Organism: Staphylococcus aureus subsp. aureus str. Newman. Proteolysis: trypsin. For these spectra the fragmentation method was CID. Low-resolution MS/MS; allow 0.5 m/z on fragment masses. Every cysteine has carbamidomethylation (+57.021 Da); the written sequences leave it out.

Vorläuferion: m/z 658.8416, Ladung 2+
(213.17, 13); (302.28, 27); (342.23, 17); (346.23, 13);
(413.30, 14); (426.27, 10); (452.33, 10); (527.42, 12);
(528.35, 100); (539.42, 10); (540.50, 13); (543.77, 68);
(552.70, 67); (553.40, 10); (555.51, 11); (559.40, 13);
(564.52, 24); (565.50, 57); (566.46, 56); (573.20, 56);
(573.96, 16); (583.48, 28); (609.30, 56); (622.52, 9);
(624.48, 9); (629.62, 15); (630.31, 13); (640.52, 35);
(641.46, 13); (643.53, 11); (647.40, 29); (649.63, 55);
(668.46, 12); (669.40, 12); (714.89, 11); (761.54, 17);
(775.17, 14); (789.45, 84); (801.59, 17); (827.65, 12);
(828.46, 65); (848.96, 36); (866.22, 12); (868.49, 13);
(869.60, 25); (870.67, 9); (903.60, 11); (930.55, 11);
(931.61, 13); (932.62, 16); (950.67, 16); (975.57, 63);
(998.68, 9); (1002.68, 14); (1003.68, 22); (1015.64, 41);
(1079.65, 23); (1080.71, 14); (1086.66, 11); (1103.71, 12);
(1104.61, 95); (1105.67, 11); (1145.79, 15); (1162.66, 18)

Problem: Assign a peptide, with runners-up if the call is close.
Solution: VLEFYHPEFK[Label:13C(6)15N(2)]
Confidence: 0.99

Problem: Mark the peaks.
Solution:
| m/z | ion |
|---|---|
| 213.17 | b2 |
| 302.28 | y2 |
| 342.23 | b3 |
| 413.30 | y3-H2O |
| 528.35 | y4 |
| 552.70 | y8(2+) |
| 609.30 | y9(2+) |
| 647.40 | y5-H2O |
| 649.63 | parent-H2O(2+) |
| 789.45 | b6 |
| 828.46 | y6 |
| 868.49 | b7-H2O |
| 975.57 | y7 |
| 1015.64 | b8 |
| 1104.61 | y8 |
| 1105.67 | y8 13C |
| 1162.66 | b9 |

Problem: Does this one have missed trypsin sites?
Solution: None.

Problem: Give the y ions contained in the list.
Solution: y2, y4, y6, y7, y8 and y9.

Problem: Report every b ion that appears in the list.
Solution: b2, b3, b6, b8 and b9.

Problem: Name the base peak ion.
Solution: m/z 528.35 represents y4, namely the last 4 residues (PEFK), charge 1+.